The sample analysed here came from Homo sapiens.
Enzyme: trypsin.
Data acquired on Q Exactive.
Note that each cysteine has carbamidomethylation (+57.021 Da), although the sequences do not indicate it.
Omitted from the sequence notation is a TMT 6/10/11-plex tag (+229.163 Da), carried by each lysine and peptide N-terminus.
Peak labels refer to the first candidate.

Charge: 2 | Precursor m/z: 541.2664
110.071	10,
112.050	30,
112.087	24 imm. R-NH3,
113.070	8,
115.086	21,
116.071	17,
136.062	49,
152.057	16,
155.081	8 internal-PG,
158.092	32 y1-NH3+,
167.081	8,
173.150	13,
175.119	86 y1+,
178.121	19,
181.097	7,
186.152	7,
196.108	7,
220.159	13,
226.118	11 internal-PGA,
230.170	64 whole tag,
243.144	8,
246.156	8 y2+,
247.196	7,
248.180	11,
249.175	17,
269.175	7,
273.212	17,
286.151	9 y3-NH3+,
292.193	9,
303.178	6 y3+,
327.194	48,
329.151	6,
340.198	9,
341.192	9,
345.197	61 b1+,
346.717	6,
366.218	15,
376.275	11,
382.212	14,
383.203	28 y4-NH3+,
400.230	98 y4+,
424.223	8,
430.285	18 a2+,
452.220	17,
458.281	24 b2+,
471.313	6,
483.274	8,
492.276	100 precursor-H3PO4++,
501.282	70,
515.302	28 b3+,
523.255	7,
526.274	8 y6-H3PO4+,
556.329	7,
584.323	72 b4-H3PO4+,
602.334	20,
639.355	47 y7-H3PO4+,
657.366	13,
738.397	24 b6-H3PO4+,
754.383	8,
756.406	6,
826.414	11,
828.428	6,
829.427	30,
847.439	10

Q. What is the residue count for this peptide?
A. Residue count: 8.

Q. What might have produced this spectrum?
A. {"DLGS[+79.9663]PGAR": "near certain"}

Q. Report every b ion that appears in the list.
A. b1, b2 and b3.

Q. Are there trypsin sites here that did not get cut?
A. None were missed.